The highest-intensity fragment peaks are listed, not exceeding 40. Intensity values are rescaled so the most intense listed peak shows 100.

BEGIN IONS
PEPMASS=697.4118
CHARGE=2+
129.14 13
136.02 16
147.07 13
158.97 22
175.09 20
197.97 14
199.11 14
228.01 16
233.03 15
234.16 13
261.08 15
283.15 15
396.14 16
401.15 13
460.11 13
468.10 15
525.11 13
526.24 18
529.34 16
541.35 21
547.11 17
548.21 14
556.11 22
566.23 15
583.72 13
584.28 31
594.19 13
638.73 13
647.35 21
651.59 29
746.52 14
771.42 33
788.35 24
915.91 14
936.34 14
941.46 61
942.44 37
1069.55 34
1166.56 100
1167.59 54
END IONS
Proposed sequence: VQPQGIEIQIIR (99%)
PTMs: none | Elemental formula: C62H108N18O18 | Theoretical neutral mass: 1392.8089 Da | Explained intensity: 49% | Bonds covered: 7 of 11 | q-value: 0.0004 | From protein: histidine kinase (Tery_4155, Q10X62) | Protein positions: 285-296
What each peak is: 175.09 is y1 | 228.01 is b2 | 401.15 is y3 | 526.24 is y9-H2O++ | 529.34 is y4 | 584.28 is y10++ | 771.42 is y6 | 941.46 is y8 | 942.44 is y8 M+1 | 1069.55 is y9 | 1166.56 is y10 | 1167.59 is y10 M+1

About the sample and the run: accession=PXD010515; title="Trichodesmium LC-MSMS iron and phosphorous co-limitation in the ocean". The sample was sourced from Trichodesmium erythraeum IMS101. Conditions of this sample: strain: IMS101. The peptides come from proteins digested with trypsin. Measured on Orbitrap Fusion. The fragment scans are low resolution (about ±0.5 m/z).